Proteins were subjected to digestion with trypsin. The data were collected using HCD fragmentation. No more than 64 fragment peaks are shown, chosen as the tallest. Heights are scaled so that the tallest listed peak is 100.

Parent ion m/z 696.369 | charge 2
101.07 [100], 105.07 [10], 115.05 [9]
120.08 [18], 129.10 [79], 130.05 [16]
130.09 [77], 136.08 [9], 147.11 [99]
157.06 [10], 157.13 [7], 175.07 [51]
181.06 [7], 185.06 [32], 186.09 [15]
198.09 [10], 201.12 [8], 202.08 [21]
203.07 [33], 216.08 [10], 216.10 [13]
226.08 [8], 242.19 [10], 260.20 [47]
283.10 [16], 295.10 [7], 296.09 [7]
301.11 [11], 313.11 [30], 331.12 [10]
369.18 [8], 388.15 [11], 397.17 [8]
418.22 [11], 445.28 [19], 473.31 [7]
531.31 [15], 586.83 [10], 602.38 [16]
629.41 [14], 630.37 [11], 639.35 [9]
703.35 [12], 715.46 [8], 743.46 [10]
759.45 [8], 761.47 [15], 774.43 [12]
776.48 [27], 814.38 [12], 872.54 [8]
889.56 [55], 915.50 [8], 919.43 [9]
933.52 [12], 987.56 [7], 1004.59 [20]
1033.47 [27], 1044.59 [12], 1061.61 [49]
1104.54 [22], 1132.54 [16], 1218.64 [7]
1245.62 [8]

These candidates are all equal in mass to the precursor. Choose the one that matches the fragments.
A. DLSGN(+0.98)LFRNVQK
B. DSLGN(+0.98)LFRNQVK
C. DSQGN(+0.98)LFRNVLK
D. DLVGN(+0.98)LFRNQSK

The answer is C, DSQGN(+0.98)LFRNVLK.

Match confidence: secure, 99%
Fragment ions:
  147.11 y1
  260.20 y2
  473.31 y4
  629.41 y5
  776.48 y6
  889.56 y7
  445.28 y7^2+
  1004.59 y8
  1061.61 y9
  531.31 y9^2+
  203.07 b2
  331.12 b3
  388.15 b4
  919.43 b8
  1033.47 b9
  1132.54 b10
  1245.62 b11
  129.10 y1-H2O
  130.09 y1-NH3
  242.19 y2-H2O
  759.45 y6-NH3
  872.54 y7-NH3
  987.56 y8-NH3
  586.83 y10-NH3^2+
  185.06 b2-H2O
  313.11 b3-H2O
  175.07 a2
  1104.54 a10
  186.09 QG internal
  198.09 SQ-H2O internal
  216.10 SQ internal
  301.11 QGN(+0.98) internal
  418.22 FRN internal
  101.07 imm(Q)
  120.08 imm(F)